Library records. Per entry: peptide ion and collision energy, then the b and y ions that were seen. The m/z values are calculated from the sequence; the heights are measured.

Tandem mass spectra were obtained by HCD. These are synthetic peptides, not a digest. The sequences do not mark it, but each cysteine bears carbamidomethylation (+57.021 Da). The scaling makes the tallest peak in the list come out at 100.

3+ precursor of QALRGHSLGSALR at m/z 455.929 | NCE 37
175.12=42 = y1
200.10=2 = b2
288.20=4 = y2
332.19=5 = b6++
359.24=6 = y3
375.70=5 = b7++
446.27=13 = y4
449.25=3 = y9++
503.29=100 = y5
526.31=3 = b5
527.30=3 = y10++
583.84=16 = y11++
616.38=29 = y6
619.36=23 = y12++
663.37=6 = b6
703.41=26 = y7
750.40=2 = b7
840.47=2 = y8
897.49=3 = y9

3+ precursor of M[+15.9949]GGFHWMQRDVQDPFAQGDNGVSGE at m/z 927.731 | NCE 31
148.06=55 = y1
205.06=4 = b2
205.08=34 = y2
292.11=61 = y3
391.18=4 = y4
448.20=4 = y5
546.21=8 = b5
562.25=4 = y6
631.76=7 = b10++
681.30=18 = b11++
732.29=7 = b6
734.30=5 = y8
745.33=24 = b12++
802.84=100 = b13++
851.37=8 = b14++
924.90=44 = b15++
960.42=41 = b16++
1024.45=31 = b17++
1025.45=18 = y19++
1110.47=13 = b19++
1196.01=30 = b21++
1245.54=13 = b22++

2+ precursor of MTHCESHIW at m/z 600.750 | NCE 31
205.10=37 = y1
233.10=7 = b2
318.18=28 = y2
370.15=13 = b3
442.16=100 = b7++
455.24=4 = y3
484.71=65 = y7++
498.70=21 = b8++
530.18=5 = b4
542.27=4 = y4
659.23=9 = b5
671.31=5 = y5
746.26=20 = b6
831.35=21 = y6
883.32=44 = b7
968.40=16 = y7
996.40=5 = b8
1069.45=7 = y8

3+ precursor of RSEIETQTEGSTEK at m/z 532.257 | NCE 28
147.11=9 = y1
232.62=1 = y4++
243.64=1 = b4++
244.14=2 = b2
276.16=5 = y2
308.16=8 = b5++
325.65=1 = y6++
358.68=18 = b6++
373.18=29 = b3
376.18=10 = y7++
377.20=7 = y3
440.21=3 = y8++
464.24=18 = y4
473.24=12 = b8++
486.27=69 = b4
490.73=5 = y9++
521.26=71 = y5
566.27=1 = b10++
615.31=100 = b5
650.30=41 = y6
716.36=25 = b6
751.35=75 = y7
844.42=20 = b7
879.41=9 = y8
980.45=6 = y9
1109.50=1 = y10

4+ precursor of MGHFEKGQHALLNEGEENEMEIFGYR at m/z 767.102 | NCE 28
175.12=17 = y1
271.64=6 = y4++
326.13=11 = b3
328.18=4 = y5++
338.18=7 = y2
395.20=53 = y3
458.22=9 = y7++
473.20=4 = b4
488.58=2 = b13+++
526.74=2 = b9++
531.59=4 = b14+++
542.27=100 = y4
550.60=5 = b15+++
562.26=10 = b10++
593.61=6 = b16+++
602.24=5 = b5
618.80=14 = b11++
636.63=4 = b17+++
655.36=65 = y5
674.64=8 = b18+++
675.34=23 = b12++
717.66=36 = b19+++
717.67=36 = y18+++
732.36=26 = b13++
784.40=89 = y6
796.89=22 = b14++
804.35=6 = b21+++
825.40=23 = b15++
889.92=56 = b16++
915.44=63 = y7
954.44=34 = b17++
1011.46=24 = b18++
1044.48=15 = y8
1075.98=28 = b19++
1075.99=28 = y18++
1141.50=7 = b20++
1158.52=12 = y9
1206.02=12 = b21++
1349.68=6 = b12

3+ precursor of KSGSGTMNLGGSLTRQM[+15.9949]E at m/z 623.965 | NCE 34
137.08=2 = b3++
148.06=52 = y1
216.13=6 = b2
273.16=2 = b3
295.10=13 = y2
360.19=2 = b4
382.17=11 = b8++
397.20=9 = y6++
417.21=8 = b5
423.15=4 = y3
438.72=9 = b9++
440.71=2 = y7++
467.23=5 = b10++
469.22=3 = y8++
495.74=2 = b11++
497.73=2 = y9++
518.26=32 = b6
539.25=3 = b12++
579.26=21 = y4
646.32=5 = b14++
649.30=36 = b7
680.30=82 = y5
724.37=12 = b15++
763.34=100 = b8
788.40=6 = b16++
793.39=29 = y6
876.42=11 = b9
880.42=14 = y7
933.45=7 = b10
937.44=27 = y8
990.47=4 = b11
994.46=44 = y9
1077.50=6 = b12

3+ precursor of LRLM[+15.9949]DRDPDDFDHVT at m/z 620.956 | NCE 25
110.07=33 = imm. H
120.07=7 = y1
219.13=19 = y2
356.19=7 = y3
401.22=2 = b6++
458.74=40 = b7++
473.20=1 = y8++
564.78=13 = b9++
608.77=5 = y10++
618.29=8 = y5
622.29=31 = b10++
645.34=6 = b5
695.82=2 = b11++
733.32=3 = y6
753.34=98 = b12++
796.34=2 = y13++
821.87=100 = b13++
945.39=9 = y8

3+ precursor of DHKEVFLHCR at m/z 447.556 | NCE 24
175.12=2 = y1
236.61=28 = y3++
253.09=56 = b2
293.15=17 = y4++
305.15=2 = b5++
335.15=24 = y2
366.68=14 = y5++
378.69=12 = b6++
381.19=2 = b3
416.22=11 = y6++
435.23=10 = b7++
472.21=75 = y3
480.74=22 = y7++
503.76=10 = b8++
510.23=7 = b4
544.79=100 = y8++
585.29=30 = y4
609.30=9 = b5
732.36=12 = y5
756.37=10 = b6
831.43=3 = y6
869.45=3 = b7
960.47=4 = y7

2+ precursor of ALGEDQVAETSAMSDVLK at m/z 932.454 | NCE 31
147.11=11 = y1
185.13=23 = b2
242.15=19 = b3
260.20=13 = y2
359.27=12 = y3
371.19=11 = b4
474.29=13 = y4
486.22=12 = b5
561.32=24 = y5
614.28=11 = b6
692.36=14 = y6
713.35=13 = b7
763.40=13 = y7
784.38=4 = b8
840.39=2 = y16++
850.43=24 = y8
951.48=38 = y9
1080.52=35 = y10
1151.56=100 = y11
1172.54=1 = b12
1250.63=32 = y12
1378.69=8 = y13
1493.72=13 = y14
1679.78=6 = y16

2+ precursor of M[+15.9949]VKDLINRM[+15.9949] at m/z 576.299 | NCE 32
166.05=100 = y1
247.11=3 = b2
322.15=1 = y2
436.20=3 = y3
453.25=7 = y7++
490.23=3 = b4
493.78=2 = b8++
502.78=6 = y8++
549.28=4 = y4
662.37=6 = y5
716.40=1 = b6
777.39=15 = y6
905.49=8 = y7
1004.56=2 = y8

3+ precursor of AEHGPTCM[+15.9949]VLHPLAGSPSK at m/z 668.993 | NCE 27
147.11=14 = y1
201.09=4 = b2
234.14=5 = y2
331.20=20 = y3
338.15=56 = b3
377.15=2 = b7++
378.72=20 = y8++
395.17=27 = b4
418.23=2 = y4
447.25=18 = y9++
450.67=7 = b8++
475.25=4 = y5
500.20=11 = b9++
503.79=2 = y10++
546.29=10 = y6
553.32=2 = y11++
556.75=4 = b10++
593.27=8 = b6
625.28=44 = b11++
659.37=7 = y7
706.85=5 = y13++
730.34=5 = b13++
753.30=2 = b7
756.43=100 = y8
765.86=5 = b14++
794.37=4 = b15++
805.91=44 = y15++
834.42=91 = y16++
837.89=15 = b16++
893.48=21 = y9
900.33=4 = b8
902.95=12 = y17++
929.93=9 = b18++
999.40=8 = b9
1006.57=6 = y10
1112.49=18 = b10
1249.55=5 = b11

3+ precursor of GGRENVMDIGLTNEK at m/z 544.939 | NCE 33
115.05=1 = b2
147.11=19 = y1
271.15=2 = b3
276.16=6 = y2
302.67=1 = y5++
307.16=4 = b6++
372.68=2 = b7++
387.72=2 = y7++
390.20=17 = y3
430.19=5 = b8++
491.25=37 = y4
514.24=21 = b5
515.24=10 = b10++
604.33=21 = y5
613.31=61 = b6
661.35=100 = y6
679.33=3 = b13++
744.35=14 = b7
774.44=20 = y7
788.39=2 = y14++
859.37=81 = b8
889.46=34 = y8
972.46=2 = b9
1020.50=6 = y9
1029.48=7 = b10

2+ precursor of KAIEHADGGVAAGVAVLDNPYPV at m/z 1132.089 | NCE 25
215.14=24 = y2
378.20=2 = y3
475.26=17 = y4
589.30=9 = y5
589.30=9 = b13++
674.35=4 = b15++
704.33=3 = y6
723.89=4 = b16++
765.39=6 = b7
780.43=5 = b17++
817.41=6 = y7
837.94=4 = b18++
894.97=26 = b19++
916.48=3 = y8
943.49=16 = b20++
978.50=7 = b10
987.51=6 = y9
1025.02=100 = b21++
1049.54=7 = b11
1073.55=6 = b22++
1120.57=5 = b12
1177.60=2 = b13
1276.66=4 = b14
1347.70=4 = b15
1446.77=4 = b16

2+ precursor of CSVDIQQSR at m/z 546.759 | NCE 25
175.12=5 = y1
248.07=48 = b2
262.15=14 = y2
316.18=1 = y5++
347.14=22 = b3
373.69=1 = y6++
390.21=23 = y3
423.23=5 = y7++
462.17=28 = b4
466.74=1 = y8++
518.27=58 = y4
575.25=11 = b5
631.35=31 = y5
703.31=3 = b6
746.38=100 = y6
831.37=3 = b7
845.45=69 = y7
918.40=1 = b8
932.48=17 = y8